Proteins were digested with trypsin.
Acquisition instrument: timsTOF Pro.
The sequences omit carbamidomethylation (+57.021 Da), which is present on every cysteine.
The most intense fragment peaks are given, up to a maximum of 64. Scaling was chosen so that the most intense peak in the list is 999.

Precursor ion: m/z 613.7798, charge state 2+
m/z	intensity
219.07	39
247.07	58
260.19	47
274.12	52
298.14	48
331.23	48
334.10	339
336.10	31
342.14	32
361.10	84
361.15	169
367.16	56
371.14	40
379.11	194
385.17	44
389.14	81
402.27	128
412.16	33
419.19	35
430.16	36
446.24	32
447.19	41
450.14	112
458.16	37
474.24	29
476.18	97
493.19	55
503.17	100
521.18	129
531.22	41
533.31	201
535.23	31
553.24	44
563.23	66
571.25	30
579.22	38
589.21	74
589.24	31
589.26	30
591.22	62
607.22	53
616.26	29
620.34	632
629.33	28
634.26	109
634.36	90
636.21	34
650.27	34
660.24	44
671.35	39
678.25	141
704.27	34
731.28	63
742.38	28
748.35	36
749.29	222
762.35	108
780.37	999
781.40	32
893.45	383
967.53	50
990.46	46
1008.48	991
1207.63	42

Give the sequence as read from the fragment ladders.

Neutral mass 1225.545 Da (precursor m/z 613.7798, 2+).

y series, C-terminal residue first, counted from water plus a proton (19.018):
y2 260.19: +241.17 = tentatively K + L/I, order unknown
y3 331.23: +71.04 = A
y4 402.27: +71.04 = A
y5 533.31: +131.04 = M
y6 620.34: +87.03 = S
y7 780.37: +160.03 = C(+57.02)
y8 893.45: +113.08 = L/I
y9 1008.48: +115.03 = D
What remains between the final y ion and the whole peptide (MH+)? 218.07 = tentatively A + M(+15.99), or M + S, order unknown

Reading from the N-terminal end, the b series starts at a proton (1.007):
b ion 334.10: +333.09 = a gap that this step does not resolve
b ion 447.19: +113.09 = L/I
b ion 607.22: +160.03 = C(+57.02)

Putting the steps together: (218.07 Da)DLCSMAA(241.17 Da). This is not a full sequence. Each L may be isoleucine.

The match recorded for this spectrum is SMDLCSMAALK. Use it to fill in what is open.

218.07: SM, 218.073 by calculation
241.17: LK, 241.179 by calculation
The peptide's calculated mass is 1225.551 Da.

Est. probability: 99%
Assignments: 260.19 y2 | 274.12 int. LC | 331.23 y3 | 334.10 b3 | 361.10 int. CSM-H2O | 361.15 int. LCS | 379.11 int. CSM | 389.14 int. DLC | 402.27 y4 | 419.19 a4 | 447.19 b4 | 450.14 int. CSMA | 476.18 int. DLCS | 533.31 y5 | 579.22 a5 | 589.21 b5-H2O | 607.22 b5 | 620.34 y6 | 762.35 y7-H2O | 780.37 y7 | 893.45 y8 | 990.46 y9-H2O | 1008.48 y9